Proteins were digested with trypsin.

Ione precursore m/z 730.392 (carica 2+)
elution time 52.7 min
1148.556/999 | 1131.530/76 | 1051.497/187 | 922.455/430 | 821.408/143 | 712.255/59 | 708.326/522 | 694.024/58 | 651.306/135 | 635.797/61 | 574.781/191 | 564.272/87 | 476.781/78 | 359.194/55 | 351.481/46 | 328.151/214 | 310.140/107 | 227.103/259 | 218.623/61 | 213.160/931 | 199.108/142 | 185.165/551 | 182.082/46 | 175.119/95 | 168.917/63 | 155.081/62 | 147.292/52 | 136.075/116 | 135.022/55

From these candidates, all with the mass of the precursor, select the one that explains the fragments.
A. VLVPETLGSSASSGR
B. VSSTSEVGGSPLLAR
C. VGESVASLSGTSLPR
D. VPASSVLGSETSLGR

A = VLVPETLGSSASSGR. The number of matched b and y ions is 10 for A, 1 for B, 2 for C and 1 for D.

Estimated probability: 0.99
Fragment annotation:
mz,ion
175.119,y1
185.165,a2
199.108,int. PE-CO
213.160,b2
227.103,int. PE
310.140,int. PET-H2O
328.151,int. PET
359.194,int. TLGS
564.272,y6
574.781,y12²⁺
651.306,y7
708.326,y8
821.408,y9
922.455,y10
1051.497,y11
1131.530,y12-NH3
1148.556,y12